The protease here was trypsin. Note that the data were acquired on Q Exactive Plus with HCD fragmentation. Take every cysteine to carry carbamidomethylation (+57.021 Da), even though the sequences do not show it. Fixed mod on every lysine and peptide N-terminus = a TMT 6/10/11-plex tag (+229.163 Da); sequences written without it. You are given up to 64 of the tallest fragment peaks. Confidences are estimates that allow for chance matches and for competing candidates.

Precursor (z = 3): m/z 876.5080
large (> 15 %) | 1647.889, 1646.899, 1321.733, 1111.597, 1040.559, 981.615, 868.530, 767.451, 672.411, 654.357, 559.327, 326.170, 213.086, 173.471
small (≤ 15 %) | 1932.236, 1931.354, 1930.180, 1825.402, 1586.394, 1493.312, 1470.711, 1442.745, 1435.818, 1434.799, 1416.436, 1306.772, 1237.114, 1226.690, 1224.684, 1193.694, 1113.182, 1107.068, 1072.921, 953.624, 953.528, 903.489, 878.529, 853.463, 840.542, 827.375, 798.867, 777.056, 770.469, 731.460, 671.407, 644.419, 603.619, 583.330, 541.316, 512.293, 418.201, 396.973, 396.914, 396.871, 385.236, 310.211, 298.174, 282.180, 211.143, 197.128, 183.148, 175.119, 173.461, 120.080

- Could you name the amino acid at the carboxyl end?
  Arginine, written R.

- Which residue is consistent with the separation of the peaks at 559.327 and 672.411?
  Delta = 113.084; match: leucine or isoleucine (L/I) (residue mass 113.084).

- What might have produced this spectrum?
  DLTIPVIPDLPIASWLAASHLR
ID confidence: firm
Lower-ranked matches: none

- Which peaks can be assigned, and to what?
  y1 175.119
int. IP-CO 183.148
int. PV 197.128
int. IP 211.143
int. PD 213.086
int. PIA 282.180
int. IPV 310.211
int. IPD 326.170
y4 512.293
b3-H2O 541.316
b3 559.327
y5 583.330
a4 644.419
b4 672.411
y7 767.451
a6 840.542
b6 868.530
y8 953.528
a7 953.624
b7 981.615
y9 1040.559
y10 1111.597
b9 1193.694
y11 1224.684
b10 1306.772
y12 1321.733
y15 1646.899
y15 M+1 1647.889